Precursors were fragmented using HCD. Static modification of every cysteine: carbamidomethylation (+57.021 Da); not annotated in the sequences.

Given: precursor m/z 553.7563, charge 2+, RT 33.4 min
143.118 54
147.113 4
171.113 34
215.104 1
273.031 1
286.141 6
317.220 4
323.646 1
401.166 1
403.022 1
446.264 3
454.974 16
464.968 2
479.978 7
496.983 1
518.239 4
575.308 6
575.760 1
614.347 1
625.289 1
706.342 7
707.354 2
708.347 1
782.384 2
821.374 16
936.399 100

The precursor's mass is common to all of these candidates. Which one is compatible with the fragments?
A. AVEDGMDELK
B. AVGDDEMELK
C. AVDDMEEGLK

Result: C, AVDDMEEGLK. Matched b and y fragment ions: 4 for A, 4 for B and 11 for C.

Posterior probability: 99%
Labelled peaks: 936.40 = y(8) | 143.12 = a(2) | 171.11 = b(2) | 821.37 = y(7) | 706.34 = y(6) | 575.31 = y(5) | 286.14 = b(3) | 518.24 = y(9)^2 | 147.11 = y(1) | 317.22 = y(3) | 446.26 = y(4) | 215.10 = internal-VD | 401.17 = b(4)